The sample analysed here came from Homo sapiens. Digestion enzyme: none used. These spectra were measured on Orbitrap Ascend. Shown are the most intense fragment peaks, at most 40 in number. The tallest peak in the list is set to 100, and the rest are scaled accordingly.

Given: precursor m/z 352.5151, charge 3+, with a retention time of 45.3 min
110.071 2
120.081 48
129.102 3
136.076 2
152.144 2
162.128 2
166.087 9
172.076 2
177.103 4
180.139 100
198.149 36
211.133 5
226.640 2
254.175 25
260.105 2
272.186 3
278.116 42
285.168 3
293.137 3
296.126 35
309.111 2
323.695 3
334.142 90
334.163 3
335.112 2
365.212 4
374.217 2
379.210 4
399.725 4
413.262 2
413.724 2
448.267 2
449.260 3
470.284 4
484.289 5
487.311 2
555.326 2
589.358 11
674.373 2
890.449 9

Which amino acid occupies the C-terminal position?
F, that is, phenylalanine.

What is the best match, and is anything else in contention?
RQKGFGTDF 0.99

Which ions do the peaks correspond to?
166.09 y1, 285.17 b2, 413.26 b3, 470.28 b4, 674.37 b6, 890.45 b8, 226.64 b4-H2O^2, 379.21 b7-H2O^2, 120.08 imm(F)

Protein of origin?
Beta-hexosaminidase subunit beta (HEXB, P07686), residues 372 to 380.

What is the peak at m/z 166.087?
At m/z 166.087 the ion is y1, which denotes the last residue (F), charge 1+.

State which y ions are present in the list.
y1.